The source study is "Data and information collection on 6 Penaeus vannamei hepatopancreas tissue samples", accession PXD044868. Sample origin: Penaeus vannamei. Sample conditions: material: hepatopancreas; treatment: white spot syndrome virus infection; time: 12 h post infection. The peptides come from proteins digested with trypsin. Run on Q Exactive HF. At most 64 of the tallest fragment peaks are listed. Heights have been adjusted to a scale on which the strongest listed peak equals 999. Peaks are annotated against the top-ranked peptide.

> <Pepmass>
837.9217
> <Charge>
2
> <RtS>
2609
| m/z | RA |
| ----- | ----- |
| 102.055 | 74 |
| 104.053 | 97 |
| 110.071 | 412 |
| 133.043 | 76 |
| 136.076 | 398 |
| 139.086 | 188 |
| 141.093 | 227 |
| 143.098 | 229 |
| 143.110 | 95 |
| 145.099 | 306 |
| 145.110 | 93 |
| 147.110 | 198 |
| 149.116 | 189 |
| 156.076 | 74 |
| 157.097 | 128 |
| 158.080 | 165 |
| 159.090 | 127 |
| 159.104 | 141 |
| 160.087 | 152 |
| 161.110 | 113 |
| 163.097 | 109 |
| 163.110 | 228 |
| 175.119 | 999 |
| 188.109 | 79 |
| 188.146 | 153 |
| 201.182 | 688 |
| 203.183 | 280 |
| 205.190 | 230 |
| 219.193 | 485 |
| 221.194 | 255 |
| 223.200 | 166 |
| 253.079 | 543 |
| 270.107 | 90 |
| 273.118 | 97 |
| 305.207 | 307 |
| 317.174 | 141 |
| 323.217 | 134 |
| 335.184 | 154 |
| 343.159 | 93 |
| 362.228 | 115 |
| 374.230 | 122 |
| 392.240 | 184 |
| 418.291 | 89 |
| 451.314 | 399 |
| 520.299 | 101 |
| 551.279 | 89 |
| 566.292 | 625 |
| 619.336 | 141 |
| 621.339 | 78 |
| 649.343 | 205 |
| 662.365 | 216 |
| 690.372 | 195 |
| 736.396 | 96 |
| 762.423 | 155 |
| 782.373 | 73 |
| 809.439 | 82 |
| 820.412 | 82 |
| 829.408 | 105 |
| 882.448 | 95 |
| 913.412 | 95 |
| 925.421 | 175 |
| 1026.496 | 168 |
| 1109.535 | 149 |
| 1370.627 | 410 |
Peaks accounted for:
immonium E	102.055
immonium M	104.053
immonium Y	136.076
y1	175.119
y2-NH3	273.118
b1	392.240
b2	520.299
y4	566.292
a3	621.339
b3	649.343
b4	762.423
y6	782.373
p-NH3^2	829.408
y7	913.412
y8	1026.496
b7	1109.535
Possible sequences:
1. [iTRAQ8plex]-SQELMTDYLDR	high
Chemical formula: C64[13C]7H115N18[15N]O25S
Error: +3.0 ppm
Cleavages seen: 7 of 10
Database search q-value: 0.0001
Precursor neutral mass: 1673.829 Da
Order not fixed by the main ion series: T6-D7, Y8-D10